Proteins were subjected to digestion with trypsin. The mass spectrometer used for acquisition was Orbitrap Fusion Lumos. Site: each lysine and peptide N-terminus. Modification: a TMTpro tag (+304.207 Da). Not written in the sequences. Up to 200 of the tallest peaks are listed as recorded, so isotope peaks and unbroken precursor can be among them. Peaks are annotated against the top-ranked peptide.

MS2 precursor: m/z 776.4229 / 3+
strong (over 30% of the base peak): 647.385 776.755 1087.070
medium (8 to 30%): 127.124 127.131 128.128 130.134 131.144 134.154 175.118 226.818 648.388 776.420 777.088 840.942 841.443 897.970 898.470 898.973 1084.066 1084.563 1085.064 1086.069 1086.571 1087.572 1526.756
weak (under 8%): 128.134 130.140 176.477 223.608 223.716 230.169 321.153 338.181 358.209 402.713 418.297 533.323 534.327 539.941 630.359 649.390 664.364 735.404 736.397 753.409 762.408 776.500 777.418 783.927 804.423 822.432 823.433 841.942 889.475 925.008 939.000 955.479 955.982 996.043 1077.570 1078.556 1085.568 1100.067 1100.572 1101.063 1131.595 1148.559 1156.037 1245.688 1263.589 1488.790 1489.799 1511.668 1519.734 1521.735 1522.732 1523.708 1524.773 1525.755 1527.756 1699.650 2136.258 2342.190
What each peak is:
| m/z | ion |
|---|---|
| 175.12 | y1 |
| 338.18 | y2 |
| 647.39 | y5 |
| 762.41 | y6 |
| 753.41 | y12++ |
| 897.97 | y15++ |
| 955.48 | y16++ |
| 418.30 | b1 |
| 533.32 | b2 |
| 664.36 | b3 |
| 735.40 | b4 |
| 822.43 | b5 |
| 840.94 | b12++ |
| 939.00 | b14++ |
| 321.15 | y2-NH3 |
| 630.36 | y5-NH3 |
| 1131.60 | y9-NH3 |
| 1488.79 | y12-NH3 |
| 804.42 | b5-H2O |
| 776.42 | precursor+++ |
| 358.21 | int(PFI) |
| 127.12 | reporter |
| 127.13 | reporter |
| 128.13 | reporter |
| 128.13 | reporter |
| 130.13 | reporter |
| 130.14 | reporter |
| 131.14 | reporter |
| 134.15 | reporter |
| 534.33 | b2 isotope |
| 648.39 | y5 isotope |
| 649.39 | y5 2nd isotope |
| 823.43 | b5 isotope |
| 841.44 | b12++ isotope |
| 841.94 | b12++ 2nd isotope |
| 898.47 | y15++ isotope |
| 898.97 | y15++ 2nd isotope |
| 955.98 | y16++ isotope |
| 1489.80 | y12-NH3 isotope |
Ranking:
  IDMASPFIVMRDPVLYR - 0.99
Modifications: only the fixed ones
Theoretical neutral mass: 2326.2502 Da
Intensity explained: 49%
Bonds covered: 10 of 16